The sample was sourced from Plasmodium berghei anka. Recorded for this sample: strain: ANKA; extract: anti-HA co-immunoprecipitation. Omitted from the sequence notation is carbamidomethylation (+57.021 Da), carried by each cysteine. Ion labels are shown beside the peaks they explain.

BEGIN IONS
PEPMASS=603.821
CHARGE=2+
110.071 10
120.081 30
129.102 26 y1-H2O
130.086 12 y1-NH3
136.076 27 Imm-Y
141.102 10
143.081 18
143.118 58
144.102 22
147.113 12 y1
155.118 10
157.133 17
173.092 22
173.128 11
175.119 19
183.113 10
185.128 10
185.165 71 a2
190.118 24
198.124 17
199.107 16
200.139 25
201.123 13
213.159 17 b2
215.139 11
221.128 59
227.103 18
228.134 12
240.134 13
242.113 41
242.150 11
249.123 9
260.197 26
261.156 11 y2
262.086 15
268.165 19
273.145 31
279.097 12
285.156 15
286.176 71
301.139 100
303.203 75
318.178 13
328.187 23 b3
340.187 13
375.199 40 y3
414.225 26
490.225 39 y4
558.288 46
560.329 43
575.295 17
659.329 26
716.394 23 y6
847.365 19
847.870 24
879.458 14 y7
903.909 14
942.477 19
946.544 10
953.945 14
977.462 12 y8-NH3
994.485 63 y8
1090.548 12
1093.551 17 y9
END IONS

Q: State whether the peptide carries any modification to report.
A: Yes, the peptide carries deamidation on N7.

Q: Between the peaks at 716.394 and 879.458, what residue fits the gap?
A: Measured gap 163.064 versus residue mass 163.063: a match to tyrosine (Y).

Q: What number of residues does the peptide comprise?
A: The peptide has 10 residues.

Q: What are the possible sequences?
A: IVDYLLN[Deamidated]NNK [95%]